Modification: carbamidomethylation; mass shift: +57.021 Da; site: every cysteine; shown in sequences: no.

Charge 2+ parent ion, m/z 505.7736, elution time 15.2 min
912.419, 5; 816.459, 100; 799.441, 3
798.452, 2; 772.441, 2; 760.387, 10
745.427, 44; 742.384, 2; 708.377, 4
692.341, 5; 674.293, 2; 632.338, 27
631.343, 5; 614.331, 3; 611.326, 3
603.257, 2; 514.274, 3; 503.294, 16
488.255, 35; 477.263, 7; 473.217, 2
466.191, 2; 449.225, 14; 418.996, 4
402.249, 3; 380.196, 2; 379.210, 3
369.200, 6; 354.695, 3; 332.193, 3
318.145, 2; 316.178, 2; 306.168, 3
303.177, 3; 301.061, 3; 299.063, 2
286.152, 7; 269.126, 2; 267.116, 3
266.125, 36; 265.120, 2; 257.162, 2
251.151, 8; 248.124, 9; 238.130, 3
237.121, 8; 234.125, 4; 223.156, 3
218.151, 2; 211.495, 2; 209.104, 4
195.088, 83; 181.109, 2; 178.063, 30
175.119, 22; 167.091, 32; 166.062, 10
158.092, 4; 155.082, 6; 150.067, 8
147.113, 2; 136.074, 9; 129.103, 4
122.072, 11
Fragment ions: y1 +R = 175.119, y2 +Q = 303.177, y3 +V = 402.249, y4 +T = 503.294, y5 +E = 632.338, y6 +L = 745.427, y7 +A = 816.459, y8(2+) +H = 477.263, b2 +GH = 195.088, b3 +A = 266.125, b4 +L = 379.210, y1-NH3 = 158.092, y2-NH3 = 286.152, y5-H2O = 614.331, y7-H2O = 798.452, a2 = 167.091, a3 = 238.130, internal-HA-CO = 181.109, internal-HA = 209.104
Best hit: GHALETVQR
Match confidence: 0.99
Modifications: none
Theoretical neutral mass: 1009.5305 Da
Explained intensity: 61%
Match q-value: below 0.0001
From protein: Glutamine-dependent NAD(+) synthetase (nadE, Q57DB4)
Observed mass: 1009.533 Da

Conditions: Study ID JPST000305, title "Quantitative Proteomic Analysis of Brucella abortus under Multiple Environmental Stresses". The sample was prepared from Brucella abortus. Cells were washed, sonicated in lysis buffer, then proteins were reduced, alkylated and trypsin-digested in solution. Nano-LC C18, 195 min gradient, Q Exactive HF, data-dependent top-15 HCD, label-free quantification with Proteome Discoverer/SEQUEST. The sample: strain: 104-M; material: cells. The proteins had been digested by trypsin.